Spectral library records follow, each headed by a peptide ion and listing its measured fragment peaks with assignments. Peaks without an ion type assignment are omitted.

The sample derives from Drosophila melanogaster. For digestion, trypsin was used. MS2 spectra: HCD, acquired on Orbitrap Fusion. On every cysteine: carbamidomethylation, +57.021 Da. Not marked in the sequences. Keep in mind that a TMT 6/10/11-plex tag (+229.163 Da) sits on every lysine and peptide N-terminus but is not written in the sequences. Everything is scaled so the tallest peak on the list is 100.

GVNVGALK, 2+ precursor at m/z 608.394
214.118, 5 <int. VN>; 230.170, 100 <tag ion>
259.196, 7 <a1>; 287.191, 36 <b1>
358.265, 32 <a2>; 376.275, 66 <y1>
386.260, 23 <b2>; 472.308, 10 <a3>
489.360, 22 <y2>; 500.303, 64 <b3>
560.395, 11 <y3>; 571.377, 30 <a4>
599.372, 25 <b4>; 599.881, 11 <precursor-NH3²⁺>
617.418, 53 <y4>; 656.393, 28 <b5>
699.436, 15 <a6>; 716.485, 19 <y5>
727.430, 38 <b6>; 812.516, 6 <a7>
813.505, 4 <y6-NH3>; 830.529, 24 <y6>
840.514, 23 <b7>; 929.599, 7 <y7>
Match confidence: 99%